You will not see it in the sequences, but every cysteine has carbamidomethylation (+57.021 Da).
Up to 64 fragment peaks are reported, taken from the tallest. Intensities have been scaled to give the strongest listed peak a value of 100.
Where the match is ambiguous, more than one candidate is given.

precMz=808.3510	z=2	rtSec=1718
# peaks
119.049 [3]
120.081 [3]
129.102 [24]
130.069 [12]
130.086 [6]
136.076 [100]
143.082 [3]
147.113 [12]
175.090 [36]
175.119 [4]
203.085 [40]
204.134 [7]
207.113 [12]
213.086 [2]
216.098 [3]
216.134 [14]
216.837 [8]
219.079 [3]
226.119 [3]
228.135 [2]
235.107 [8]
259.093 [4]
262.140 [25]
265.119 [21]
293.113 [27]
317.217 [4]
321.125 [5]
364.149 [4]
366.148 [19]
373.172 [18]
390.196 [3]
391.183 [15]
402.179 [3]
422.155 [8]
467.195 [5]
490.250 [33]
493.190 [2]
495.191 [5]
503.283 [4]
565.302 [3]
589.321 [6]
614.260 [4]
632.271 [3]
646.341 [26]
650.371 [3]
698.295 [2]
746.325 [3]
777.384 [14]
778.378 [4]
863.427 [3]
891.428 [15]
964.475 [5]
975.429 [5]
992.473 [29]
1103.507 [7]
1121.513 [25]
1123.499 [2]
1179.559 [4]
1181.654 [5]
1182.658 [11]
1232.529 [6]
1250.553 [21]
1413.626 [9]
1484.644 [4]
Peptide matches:
- MAYEETNMGVVEDK | almost certain, 99%
Mods: none | Elemental formula: C67H106N16O26S2 | Calculated mass: 1614.6906 Da | Share of listed intensity explained: 80% | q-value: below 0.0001
Matched peaks: y1-18 (129.102), y1-17 (130.086), imm. Y (136.076), y1 (147.113), a2 (175.090), b2 (203.085), internal AY-28 (207.113), internal TN (216.098), internal AY (235.107), internal EE (259.093), y2 (262.140), internal YE-28 (265.119), internal YE (293.113), internal AYE (364.149), b3 (366.148), y3-18 (373.172), y3 (391.183), internal NMGV (402.179), internal YEE (422.155), a4 (467.195), y4 (490.250), internal AYEE (493.190), b4 (495.191), y5 (589.321), y6 (646.341), y7 (777.384), y8 (891.428), y9 (992.473), y10-18 (1103.507), y10 (1121.513), y11 (1250.553), y12 (1413.626)

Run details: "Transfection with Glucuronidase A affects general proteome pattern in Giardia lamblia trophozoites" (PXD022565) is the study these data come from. Sampled organism(s): Giardia duodenalis assemblage B. Experimental condition: strain: WBC6; material: trophozoites; genotype: wild type (untransfected); medium: modified TYI-S-33. Peptides were produced with trypsin as the protease. The instrument in this experiment was Q Exactive HF; ions were fragmented by HCD.